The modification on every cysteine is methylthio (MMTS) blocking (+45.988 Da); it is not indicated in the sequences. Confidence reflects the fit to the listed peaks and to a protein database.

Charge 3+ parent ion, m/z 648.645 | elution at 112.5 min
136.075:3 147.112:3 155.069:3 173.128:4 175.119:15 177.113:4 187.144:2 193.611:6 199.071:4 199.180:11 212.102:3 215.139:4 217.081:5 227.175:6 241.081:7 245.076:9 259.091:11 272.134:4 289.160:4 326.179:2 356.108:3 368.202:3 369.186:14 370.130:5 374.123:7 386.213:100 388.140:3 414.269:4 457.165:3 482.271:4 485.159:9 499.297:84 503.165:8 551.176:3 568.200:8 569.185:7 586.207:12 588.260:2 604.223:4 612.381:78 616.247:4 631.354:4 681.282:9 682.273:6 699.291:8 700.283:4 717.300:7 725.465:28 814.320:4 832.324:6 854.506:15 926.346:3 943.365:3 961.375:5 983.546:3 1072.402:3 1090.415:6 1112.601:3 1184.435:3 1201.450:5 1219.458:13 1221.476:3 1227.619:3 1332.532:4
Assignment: ESGNDTIDEEELILPNR [0.99]
Bond coverage: 12 of 16
Source protein: PHD finger protein 3 (PHF3, Q92576)
Residues: 96-112
Taxon: Homo sapiens
Order taken from the database: E1-S2, G3-T6
Interpreted peaks: 175.119 y1; 289.160 y2; 386.213 y3; 193.611 y3++; 499.297 y4; 612.381 y5; 725.465 y6; 854.506 y7; 983.546 y8; 1112.601 y9; 1227.619 y10; 217.081 b2; 604.223 b6; 717.300 b7; 832.324 b8; 961.375 b9; 1090.415 b10; 1219.458 b11; 1332.532 b12; 272.134 y2-NH3; 368.202 y3-H2O; 369.186 y3-NH3; 482.271 y4-NH3; 199.071 b2-H2O; 485.159 b5-H2O; 586.207 b6-H2O; 699.291 b7-H2O; 700.283 b7-NH3; 814.320 b8-H2O; 943.365 b9-H2O; 1072.402 b10-H2O; 1201.450 b11-H2O; 187.144 internal TI-CO; 199.180 internal LI-CO; 212.102 internal PN; 215.139 internal TI; 227.175 internal LI; 241.081 internal EE-H2O; 245.076 internal DE; 259.091 internal EE

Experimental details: The sample analysed here came from Homo sapiens. Conditions of this sample: strain: HEK293T; material: cells (anti-FLAG immunoprecipitate); time: 48 h after transfection. Proteins were subjected to digestion with trypsin. For these measurements the instrument was Q Exactive and fragmentation was done by HCD.